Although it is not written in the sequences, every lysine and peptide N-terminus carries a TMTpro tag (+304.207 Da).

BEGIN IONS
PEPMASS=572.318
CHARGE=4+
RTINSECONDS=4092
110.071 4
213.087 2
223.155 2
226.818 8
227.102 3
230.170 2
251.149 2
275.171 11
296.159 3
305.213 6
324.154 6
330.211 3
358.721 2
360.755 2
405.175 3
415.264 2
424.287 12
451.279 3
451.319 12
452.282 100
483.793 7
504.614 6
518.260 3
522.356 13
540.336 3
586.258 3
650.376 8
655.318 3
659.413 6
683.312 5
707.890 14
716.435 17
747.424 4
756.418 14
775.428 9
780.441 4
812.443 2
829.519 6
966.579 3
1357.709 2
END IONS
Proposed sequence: FPPEPN(+0.98)GYLHLGHAK [tentative, 50%]; else FPPEPN(+0.98)GYLHIGHAK [tentative, 50%]
I/L variants: identical fragment masses.
Marked peaks, assuming the first: b1 (452.282) | y4 (716.435) | y11++ (756.418) | y10++ (707.890) | y2 (522.356) | y1 (451.319) | a1 (424.287) | b4 (775.428) | y9++ (650.376) | y6++ (483.793) | y5 (829.519) | cleaved tag (305.213) | y11+++ (504.614) | int PPE (324.154) | y3 (659.413) | int PN(+0.98)GYLH (683.312) | immonium H (110.071) | y7++ (540.336) | int PE (227.102) | y3++ (330.211) | y6 (966.579) | y5++ (415.264) | y4++ (358.721) | int LH (251.149) | int PN(+0.98) (213.087) | int LH-CO (223.155)

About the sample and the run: The protease here was trypsin. The experiment used Orbitrap Fusion Lumos as its mass spectrometer.